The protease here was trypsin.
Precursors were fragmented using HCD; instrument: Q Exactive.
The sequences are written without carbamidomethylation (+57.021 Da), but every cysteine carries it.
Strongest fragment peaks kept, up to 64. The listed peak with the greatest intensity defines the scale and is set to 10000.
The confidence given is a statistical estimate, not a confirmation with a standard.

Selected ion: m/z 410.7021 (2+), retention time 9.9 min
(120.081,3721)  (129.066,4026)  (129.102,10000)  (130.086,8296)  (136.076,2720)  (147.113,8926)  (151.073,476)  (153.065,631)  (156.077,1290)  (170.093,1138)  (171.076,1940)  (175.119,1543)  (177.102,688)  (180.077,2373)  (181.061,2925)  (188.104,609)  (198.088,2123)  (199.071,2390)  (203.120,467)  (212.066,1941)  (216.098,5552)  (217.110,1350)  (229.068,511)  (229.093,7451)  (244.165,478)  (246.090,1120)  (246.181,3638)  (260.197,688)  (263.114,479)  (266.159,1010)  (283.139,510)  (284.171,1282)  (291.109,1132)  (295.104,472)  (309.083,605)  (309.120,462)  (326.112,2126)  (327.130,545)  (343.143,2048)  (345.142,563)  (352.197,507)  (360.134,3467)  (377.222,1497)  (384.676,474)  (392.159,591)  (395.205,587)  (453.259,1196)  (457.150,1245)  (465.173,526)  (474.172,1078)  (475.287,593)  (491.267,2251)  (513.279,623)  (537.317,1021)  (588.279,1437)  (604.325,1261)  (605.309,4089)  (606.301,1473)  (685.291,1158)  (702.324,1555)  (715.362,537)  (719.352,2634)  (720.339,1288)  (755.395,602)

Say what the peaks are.
* 147.113 = y1 +K
* 246.181 = y2 +V
* 377.222 = y3 +M
* 491.267 = y4 +N
* 605.309 = y5 +N
* 719.352 = y6 +N
* 216.098 = b2 +TN
* 129.102 = y1-H2O
* 130.086 = y1-NH3
* 588.279 = y5-NH3
* 702.324 = y6-NH3
* 198.088 = b2-H2O
* 199.071 = b2-NH3
* 188.104 = a2
* 360.134 = internal NNM

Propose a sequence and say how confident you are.
1. TNNNMVK - 99%